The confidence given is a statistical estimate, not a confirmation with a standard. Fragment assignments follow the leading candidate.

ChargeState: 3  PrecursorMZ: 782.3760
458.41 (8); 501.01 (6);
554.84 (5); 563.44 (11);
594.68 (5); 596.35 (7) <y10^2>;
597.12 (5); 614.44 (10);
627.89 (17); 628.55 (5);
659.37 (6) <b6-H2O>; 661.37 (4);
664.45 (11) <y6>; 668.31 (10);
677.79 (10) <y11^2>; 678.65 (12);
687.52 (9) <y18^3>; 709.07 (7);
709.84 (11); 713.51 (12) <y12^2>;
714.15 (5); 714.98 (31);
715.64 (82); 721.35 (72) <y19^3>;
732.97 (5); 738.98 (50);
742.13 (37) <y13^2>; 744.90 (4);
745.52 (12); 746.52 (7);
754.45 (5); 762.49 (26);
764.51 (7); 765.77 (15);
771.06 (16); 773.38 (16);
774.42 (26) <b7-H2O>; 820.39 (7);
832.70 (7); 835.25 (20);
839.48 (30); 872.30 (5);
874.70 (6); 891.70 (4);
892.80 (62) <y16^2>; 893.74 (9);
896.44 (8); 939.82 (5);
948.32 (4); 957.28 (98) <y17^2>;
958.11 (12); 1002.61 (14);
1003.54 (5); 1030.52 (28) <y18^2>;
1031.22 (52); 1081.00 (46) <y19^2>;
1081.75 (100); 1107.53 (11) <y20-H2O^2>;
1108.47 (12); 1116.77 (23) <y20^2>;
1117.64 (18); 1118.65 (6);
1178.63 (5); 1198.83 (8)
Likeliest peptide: IATFEDDAGAYRQQDAEGFIK - near certain, 99%
Chemical formula: C103H153N27O36 | Explained intensity: 39% | Bond coverage: 10 of 20 | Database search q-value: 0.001 | Protein's organism: Acidithiobacillus caldus | Observed mass: 2344.106 Da

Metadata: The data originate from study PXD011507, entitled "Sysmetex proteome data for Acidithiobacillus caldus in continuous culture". The biological material was derived from Acidithiobacillus caldus. Experimental condition: strain: DSM 8584; genome: GCF_000175575.2; setting: axenic continuous culture, 38 °C; medium: Mackintosh basal salt medium with 5 mM potassium tetrathionate, pH 2.0. Proteins were subjected to digestion with trypsin. Acquisition details: instrument LTQ Orbitrap Elite, fragmentation CID. Fragment masses are of low resolution, good to about 0.5 m/z.